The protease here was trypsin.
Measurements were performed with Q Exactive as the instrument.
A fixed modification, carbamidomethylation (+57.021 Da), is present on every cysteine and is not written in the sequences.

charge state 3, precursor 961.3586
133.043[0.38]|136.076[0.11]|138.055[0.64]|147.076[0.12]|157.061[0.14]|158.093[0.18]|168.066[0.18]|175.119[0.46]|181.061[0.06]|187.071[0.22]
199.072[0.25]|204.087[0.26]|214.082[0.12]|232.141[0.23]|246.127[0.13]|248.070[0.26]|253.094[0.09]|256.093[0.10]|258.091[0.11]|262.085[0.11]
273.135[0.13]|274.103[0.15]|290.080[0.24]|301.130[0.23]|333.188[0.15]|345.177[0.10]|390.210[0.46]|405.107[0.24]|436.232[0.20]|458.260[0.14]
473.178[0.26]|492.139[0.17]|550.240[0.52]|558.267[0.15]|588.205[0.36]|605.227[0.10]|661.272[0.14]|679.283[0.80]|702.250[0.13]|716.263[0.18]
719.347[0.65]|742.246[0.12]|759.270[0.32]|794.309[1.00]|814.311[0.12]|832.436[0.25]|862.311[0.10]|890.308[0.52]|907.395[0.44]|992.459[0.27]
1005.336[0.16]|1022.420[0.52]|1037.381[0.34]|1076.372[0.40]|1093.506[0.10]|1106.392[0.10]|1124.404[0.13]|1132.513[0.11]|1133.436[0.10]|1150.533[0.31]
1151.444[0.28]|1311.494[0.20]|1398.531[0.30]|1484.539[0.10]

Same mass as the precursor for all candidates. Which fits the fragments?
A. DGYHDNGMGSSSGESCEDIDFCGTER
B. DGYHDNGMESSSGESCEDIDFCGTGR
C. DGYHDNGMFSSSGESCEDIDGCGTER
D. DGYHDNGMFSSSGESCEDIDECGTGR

D, DGYHDNGMFSSSGESCEDIDECGTGR. The counts of b and y ions that match are 6 for A, 11 for B, 16 for C and 19 for D.

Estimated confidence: very strong, 99%
Labelled peaks: 794.309 y7 | 679.283 y6 | 890.308 b8 | 550.240 y5 | 1022.420 y9 | 390.210 y4 | 175.119 y1 | 907.395 y8 | 133.043 Imm-C(cam) | 588.205 b5 | 1037.381 b9 | 759.270 b7 | 1398.531 y12 | 248.070 internal-SC | 473.178 b4 | 405.107 internal-CED | 290.080 internal-CE | 232.141 y2 | 301.130 internal-YH | 187.071 internal-GE | 1311.494 y11 | 158.093 y1-NH3 | 492.139 internal-SCED | 274.103 internal-SGE | 333.188 y3 | 661.272 y6-H2O | 702.250 b6 | 1124.404 b10 | 273.135 internal-YH-CO | 742.246 b7-NH3 | 136.076 Imm-Y | 262.085 internal-CE-CO | 1106.392 b10-H2O | 862.311 a8 | 256.093 internal-SGE-H2O | 1484.539 b14 | 253.094 internal-HD